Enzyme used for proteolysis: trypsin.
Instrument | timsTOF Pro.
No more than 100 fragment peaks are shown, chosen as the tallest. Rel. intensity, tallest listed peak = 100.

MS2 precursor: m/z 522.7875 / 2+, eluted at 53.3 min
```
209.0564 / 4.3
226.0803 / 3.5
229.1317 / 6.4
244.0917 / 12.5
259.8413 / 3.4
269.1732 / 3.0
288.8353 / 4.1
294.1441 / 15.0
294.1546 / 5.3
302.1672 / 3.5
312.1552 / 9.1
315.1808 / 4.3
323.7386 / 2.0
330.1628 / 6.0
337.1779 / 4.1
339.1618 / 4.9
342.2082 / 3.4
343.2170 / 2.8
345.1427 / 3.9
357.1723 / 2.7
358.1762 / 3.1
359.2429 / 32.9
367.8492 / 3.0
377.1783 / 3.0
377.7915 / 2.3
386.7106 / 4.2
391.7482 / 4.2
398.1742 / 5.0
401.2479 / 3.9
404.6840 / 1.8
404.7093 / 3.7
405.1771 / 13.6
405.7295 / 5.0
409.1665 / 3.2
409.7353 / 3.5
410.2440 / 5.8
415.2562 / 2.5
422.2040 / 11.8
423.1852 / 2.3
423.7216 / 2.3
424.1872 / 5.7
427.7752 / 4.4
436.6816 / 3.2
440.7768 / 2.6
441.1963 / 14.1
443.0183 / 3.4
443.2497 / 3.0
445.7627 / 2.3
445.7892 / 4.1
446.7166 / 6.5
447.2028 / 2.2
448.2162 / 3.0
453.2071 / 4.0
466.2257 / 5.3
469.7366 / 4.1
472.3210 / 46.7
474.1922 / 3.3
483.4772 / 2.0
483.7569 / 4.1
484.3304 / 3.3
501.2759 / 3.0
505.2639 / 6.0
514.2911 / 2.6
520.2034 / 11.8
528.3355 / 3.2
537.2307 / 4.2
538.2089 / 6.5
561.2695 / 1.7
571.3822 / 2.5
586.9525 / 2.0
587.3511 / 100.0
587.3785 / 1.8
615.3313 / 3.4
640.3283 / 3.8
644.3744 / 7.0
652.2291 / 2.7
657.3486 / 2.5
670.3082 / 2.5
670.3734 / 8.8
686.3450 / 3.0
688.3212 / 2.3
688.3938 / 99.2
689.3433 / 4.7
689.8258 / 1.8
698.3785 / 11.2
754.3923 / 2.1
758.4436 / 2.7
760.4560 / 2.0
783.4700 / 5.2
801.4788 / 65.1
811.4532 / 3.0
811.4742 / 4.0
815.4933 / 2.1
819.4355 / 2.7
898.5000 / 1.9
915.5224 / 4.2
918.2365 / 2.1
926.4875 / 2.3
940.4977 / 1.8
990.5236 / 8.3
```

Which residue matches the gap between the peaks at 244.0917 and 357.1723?
Gap: 113.0806 | Match: leucine or isoleucine (L/I) | Residue mass: 113.0841

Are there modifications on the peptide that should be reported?
No, none.

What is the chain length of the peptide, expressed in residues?
9 residues in total.

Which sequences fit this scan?
ENLTDIIAR
Certainty: very strong, 99%

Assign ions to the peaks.
226.0803 = b2-H2O | 229.1317 = y2-NH3 | 244.0917 = b2 | 312.1552 = internal-LTD-H2O | 330.1628 = internal-LTD | 339.1618 = b3-H2O | 342.2082 = y3-NH3 | 357.1723 = b3 | 359.2429 = y3 | 401.2479 = y7²⁺ | 441.1963 = b4-NH3 | 443.2497 = internal-LTDI | 472.3210 = y4 | 587.3511 = y5 | 686.3450 = b6 | 688.3938 = y6 | 783.4700 = y7-H2O | 801.4788 = y7 | 898.5000 = y8-NH3 | 915.5224 = y8